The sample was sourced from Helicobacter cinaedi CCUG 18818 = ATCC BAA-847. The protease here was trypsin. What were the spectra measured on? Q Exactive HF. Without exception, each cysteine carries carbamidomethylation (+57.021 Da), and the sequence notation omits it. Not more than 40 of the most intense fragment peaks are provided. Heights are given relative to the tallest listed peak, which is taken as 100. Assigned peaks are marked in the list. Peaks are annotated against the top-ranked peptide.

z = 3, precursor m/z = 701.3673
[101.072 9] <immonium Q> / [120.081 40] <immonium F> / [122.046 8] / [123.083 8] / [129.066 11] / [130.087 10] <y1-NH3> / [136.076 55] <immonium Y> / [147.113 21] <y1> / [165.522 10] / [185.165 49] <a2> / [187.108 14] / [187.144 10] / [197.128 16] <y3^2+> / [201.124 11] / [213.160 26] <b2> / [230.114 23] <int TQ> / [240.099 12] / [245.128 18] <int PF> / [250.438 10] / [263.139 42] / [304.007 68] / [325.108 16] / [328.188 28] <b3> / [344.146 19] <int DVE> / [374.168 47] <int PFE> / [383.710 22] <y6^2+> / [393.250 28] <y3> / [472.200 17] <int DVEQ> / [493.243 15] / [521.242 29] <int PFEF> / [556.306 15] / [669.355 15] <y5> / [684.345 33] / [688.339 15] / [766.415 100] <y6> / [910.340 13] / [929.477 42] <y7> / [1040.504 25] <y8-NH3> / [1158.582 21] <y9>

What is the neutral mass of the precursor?
By the relation M = (m/z − 1.00728) × 3, M is 2101.080 Da.

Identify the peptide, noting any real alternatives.
IVDVEQFLTQYPFEFVK (99%)

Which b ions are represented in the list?
b2 and b3.

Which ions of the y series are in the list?
y1, y3, y5, y6, y7 and y9.

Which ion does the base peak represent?
That peak, m/z 766.415, is y6: the last 6 residues (PFEFVK), charge 1+.